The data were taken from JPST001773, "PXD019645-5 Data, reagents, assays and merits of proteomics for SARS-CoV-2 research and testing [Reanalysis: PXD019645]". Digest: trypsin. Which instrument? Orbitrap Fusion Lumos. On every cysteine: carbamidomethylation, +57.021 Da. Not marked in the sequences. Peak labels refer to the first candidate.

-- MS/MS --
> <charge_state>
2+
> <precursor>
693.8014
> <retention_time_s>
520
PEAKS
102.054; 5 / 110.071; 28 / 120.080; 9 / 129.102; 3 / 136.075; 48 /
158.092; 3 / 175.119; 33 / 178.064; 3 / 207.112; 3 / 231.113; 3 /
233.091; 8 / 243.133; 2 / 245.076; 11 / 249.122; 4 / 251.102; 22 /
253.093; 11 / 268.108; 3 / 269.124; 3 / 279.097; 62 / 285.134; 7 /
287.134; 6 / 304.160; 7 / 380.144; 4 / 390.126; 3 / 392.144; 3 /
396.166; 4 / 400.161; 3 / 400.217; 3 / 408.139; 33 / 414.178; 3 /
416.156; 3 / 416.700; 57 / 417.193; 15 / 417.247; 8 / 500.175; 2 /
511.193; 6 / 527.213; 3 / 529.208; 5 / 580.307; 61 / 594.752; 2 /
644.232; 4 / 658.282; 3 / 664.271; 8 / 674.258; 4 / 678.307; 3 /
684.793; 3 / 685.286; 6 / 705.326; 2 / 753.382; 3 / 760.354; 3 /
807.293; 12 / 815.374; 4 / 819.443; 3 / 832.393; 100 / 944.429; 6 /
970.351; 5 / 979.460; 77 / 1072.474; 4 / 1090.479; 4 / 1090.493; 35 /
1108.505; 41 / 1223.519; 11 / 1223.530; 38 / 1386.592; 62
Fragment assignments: 175.119: y1 +R; 304.160: y2 +E; 417.247: y3 +L; 580.307: y4 +Y; 832.393: y6 +HD; 416.700: y6^2; 979.460: y7 +F; 1108.505: y8 +E; 1223.530: y9 +D; 279.097: b2 +YD; 408.139: b3 +E; 807.293: b6 +FHD; 970.351: b7 +Y; 158.092: y1-NH3; 287.134: y2-NH3; 400.217: y3-NH3; 678.307: y5-NH3; 815.374: y6-NH3; 1090.493: y8-H2O; 390.126: b3-H2O; 674.258: b5-H2O; 251.102: a2; 380.144: a3; 684.793: precursor-H2O^2; 685.286: precursor-NH3^2; 1386.592: precursor; 243.133: int(LE); 245.076: int(DE); 253.093: int(HD); 285.134: int(FH); 392.144: int(DEF); 396.166: int(EFH-H2O); 400.161: int(FHD); 414.178: int(EFH); 416.156: int(HDY); 102.054: imm E; 110.071: imm H; 120.080: imm F; 136.075: imm Y
Top candidate: YDEFHDYLER, probability 0.99
Modified residues: none; Elemental formula: C63H83N15O21; Matched intensity: 88%; Bonds covered: 8 of 9; Order not shown by the fragments: H5-D6